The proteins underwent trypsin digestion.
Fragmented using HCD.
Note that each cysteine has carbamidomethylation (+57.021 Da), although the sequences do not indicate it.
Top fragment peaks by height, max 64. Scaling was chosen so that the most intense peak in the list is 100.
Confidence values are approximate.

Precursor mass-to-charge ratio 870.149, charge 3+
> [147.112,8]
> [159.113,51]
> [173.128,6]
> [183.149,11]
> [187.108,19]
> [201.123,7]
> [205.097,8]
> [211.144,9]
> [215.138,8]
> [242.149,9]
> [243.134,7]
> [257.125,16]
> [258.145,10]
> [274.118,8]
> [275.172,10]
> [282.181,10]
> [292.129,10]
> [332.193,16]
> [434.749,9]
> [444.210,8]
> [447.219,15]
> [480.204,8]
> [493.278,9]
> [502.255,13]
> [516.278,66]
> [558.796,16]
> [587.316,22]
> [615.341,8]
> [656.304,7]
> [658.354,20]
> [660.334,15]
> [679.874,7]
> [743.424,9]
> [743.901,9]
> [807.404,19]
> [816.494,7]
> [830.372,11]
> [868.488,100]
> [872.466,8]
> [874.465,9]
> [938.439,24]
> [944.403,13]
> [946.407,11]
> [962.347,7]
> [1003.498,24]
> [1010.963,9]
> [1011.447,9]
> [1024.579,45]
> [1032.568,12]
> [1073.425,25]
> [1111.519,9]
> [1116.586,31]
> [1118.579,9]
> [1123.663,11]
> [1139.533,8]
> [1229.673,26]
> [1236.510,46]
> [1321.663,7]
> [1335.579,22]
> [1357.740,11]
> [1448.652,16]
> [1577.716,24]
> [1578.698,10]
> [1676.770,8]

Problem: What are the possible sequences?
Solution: MPNHPLALELLQQVGVPLAAPSANK [99%]

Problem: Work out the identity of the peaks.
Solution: 868.49 y(9); 516.28 y(5); 1024.58 y(11); 1116.59 b(10); 1229.67 b(11); 1003.50 b(9); 587.32 y(6); 658.35 y(7); 257.13 internal-QQ; 332.19 y(3); 558.80 b(10)²⁺; 502.26 b(9)²⁺; 1357.74 b(12); 183.15 internal-PL-CO; 1123.66 y(12); 282.18 internal-PLA; 211.14 internal-PL; 874.47 b(8); 242.15 internal-LQ; 434.75 y(9)²⁺; 480.20 b(4); 215.14 internal-LE-CO; 615.34 b(11)²⁺; 147.11 y(1); 243.13 internal-LE
Looks chimeric with: SVFGSLENTVELVYENSSHEDQK/3 at m/z 871.08, with 187.11 b(2); 275.17 y(2); 656.30 y(5); 944.40 y(8); 1236.51 y(10); 1335.58 y(11); 1577.72 y(13); 1676.77 y(14)